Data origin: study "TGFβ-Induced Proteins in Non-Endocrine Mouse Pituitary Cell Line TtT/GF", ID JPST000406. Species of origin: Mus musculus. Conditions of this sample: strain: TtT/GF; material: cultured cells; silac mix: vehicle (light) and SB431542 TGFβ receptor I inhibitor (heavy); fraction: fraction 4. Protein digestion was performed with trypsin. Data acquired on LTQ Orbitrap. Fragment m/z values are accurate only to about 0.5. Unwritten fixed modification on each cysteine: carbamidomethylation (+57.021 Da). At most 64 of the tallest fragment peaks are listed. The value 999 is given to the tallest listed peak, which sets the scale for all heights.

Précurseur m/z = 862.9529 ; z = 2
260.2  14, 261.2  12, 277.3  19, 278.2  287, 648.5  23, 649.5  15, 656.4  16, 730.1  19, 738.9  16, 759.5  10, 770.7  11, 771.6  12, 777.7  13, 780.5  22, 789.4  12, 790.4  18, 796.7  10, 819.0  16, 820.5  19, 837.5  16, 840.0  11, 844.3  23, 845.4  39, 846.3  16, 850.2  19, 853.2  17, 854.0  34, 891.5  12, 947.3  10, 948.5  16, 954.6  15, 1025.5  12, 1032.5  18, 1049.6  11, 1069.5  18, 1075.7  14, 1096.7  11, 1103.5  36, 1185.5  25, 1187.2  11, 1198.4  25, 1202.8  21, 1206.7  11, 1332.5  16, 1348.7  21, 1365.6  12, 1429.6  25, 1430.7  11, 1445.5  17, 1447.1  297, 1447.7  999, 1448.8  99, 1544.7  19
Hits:
1. FLVYVANFDEK[Label:13C(6)]DPR[Label:13C(6)], probability 99%
Mods: a heavy SILAC label on K11 and a heavy SILAC label on R14 | Molecular formula: C68[13C]12H117N19O23 | Precursor error: -3.5 ppm | Intensity explained: 64% | Protein match: Rab GDP dissociation inhibitor beta (Gdi2, Q61598) | Precursor neutral mass: 1723.891 Da | Residues whose order the peaks leave open: F1-Y4, A6-D9, E10-D12
Matched peaks: 1447.7: b12; 278.2: y2; 1448.8: b12 iso1; 1103.5: y9; 854.0: precursor-H2O(2+); 1429.6: b12-H2O; 1185.5: y10-NH3; 780.5: y13-H2O(2+); 1348.7: y11-NH3; 1202.8: y10; 1544.7: b13; 1069.5: b9; 656.4: y5